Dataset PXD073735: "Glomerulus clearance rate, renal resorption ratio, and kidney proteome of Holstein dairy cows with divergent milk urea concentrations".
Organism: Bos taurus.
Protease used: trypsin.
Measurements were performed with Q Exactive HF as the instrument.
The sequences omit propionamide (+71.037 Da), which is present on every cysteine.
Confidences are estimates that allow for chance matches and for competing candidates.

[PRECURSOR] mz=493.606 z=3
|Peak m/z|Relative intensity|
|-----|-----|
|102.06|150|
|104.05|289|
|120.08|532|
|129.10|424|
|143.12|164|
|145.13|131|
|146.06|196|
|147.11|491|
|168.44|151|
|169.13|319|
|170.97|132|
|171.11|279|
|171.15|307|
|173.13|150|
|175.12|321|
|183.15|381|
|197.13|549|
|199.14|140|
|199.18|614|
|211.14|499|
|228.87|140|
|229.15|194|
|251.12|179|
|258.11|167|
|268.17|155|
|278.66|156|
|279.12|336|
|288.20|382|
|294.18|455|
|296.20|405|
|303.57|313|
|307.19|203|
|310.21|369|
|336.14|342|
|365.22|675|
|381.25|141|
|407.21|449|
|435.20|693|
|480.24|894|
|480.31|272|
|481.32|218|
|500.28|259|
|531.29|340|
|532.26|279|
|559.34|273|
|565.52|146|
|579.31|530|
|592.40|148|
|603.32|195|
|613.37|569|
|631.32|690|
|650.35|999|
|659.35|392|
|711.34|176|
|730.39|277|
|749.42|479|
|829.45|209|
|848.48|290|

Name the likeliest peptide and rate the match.
MFGVPVVVAVN[Deamidated]AFK
Chance of being right: 99%
Runners-up: none in contention

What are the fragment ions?
| m/z | ion |
|---|---|
| 650.35 | y6 |
| 480.24 | y4 |
| 435.20 | b4 |
| 631.32 | b6 |
| 365.22 | y3 |
| 197.13 | int(VP) |
| 120.08 | imm F |
| 579.31 | y5 |
| 147.11 | y1 |
| 749.42 | y7 |
| 294.18 | y2 |
| 407.21 | a4 |
| 129.10 | y1-H2O |
| 296.20 | int(VPV) |
| 336.14 | b3 |
| 279.12 | b2 |
| 169.13 | int(VP-CO) |
| 171.15 | int(VV-CO) |
| 848.48 | y8 |
| 104.05 | imm M |
| 171.11 | int(VA) |
| 532.26 | b5 |
| 730.39 | b7 |
| 829.45 | b8 |
| 251.12 | a2 |
| 143.12 | int(VA-CO) |
| 199.14 | int(VV) |

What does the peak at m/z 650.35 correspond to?
Peak m/z 650.35 -> y6: the last 6 residues (AVNAFK), charge 1+.